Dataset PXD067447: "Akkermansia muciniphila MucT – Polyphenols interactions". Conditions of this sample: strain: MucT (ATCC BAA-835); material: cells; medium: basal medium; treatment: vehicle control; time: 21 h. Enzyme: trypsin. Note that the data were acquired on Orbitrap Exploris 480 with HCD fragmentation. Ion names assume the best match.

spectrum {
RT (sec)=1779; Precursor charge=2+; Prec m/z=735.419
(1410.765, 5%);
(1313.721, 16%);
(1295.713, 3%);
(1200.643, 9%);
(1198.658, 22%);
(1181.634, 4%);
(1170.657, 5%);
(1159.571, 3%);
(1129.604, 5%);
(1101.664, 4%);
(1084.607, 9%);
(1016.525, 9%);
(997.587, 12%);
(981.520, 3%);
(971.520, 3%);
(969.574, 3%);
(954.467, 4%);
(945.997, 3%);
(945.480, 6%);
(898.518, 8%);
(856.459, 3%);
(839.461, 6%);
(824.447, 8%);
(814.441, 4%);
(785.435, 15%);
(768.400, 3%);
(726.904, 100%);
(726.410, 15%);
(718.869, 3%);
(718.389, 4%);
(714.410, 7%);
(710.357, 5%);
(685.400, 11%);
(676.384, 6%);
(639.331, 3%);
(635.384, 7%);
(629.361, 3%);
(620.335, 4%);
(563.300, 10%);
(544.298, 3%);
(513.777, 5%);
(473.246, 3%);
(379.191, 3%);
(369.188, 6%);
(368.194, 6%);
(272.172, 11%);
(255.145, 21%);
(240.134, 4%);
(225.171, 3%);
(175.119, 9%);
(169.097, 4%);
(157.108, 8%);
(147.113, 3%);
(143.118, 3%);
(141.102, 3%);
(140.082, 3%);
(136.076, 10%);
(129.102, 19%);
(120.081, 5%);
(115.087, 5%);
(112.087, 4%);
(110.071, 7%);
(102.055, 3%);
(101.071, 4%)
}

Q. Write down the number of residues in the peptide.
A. Length: 13 residues.

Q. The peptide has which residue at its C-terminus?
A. R = arginine.

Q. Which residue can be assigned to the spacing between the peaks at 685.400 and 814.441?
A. The gap equals 129.041 and corresponds to glutamate (E), which has a residue mass of 129.043.

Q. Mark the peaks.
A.
- 175.119: y1
- 272.172: y2
- 473.246: y4
- 685.400: y6
- 814.441: y7
- 945.480: y8
- 1016.525: y9
- 1129.604: y10
- 1200.643: y11
- 1313.721: y12
- 785.435: b7
- 898.518: b8
- 997.587: b9
- 1084.607: b10
- 1198.658: b11
- 1295.713: b12
- 157.108: y1-H2O
- 255.145: y2-NH3
- 369.188: y3-NH3
- 768.400: b7-NH3
- 1181.634: b11-NH3
- 726.410: p-H2O++
- 726.904: p-NH3++
- 102.055: imm(E)
- 112.087: imm(R-NH3)

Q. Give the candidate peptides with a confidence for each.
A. RLALAMELVSNPR
Match probability: 99%

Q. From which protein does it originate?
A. ABC transporter related (Amuc_0963, B2UQR0), residues 145 to 157.

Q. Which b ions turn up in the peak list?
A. b7, b8, b9, b10, b11 and b12.

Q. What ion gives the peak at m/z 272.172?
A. The ion y2 accounts for m/z 272.172: the last 2 residues (PR), charge 1+.

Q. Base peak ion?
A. Ion: p-NH3++. m/z: 726.904. Corresponds to the whole peptide after loss of ammonia.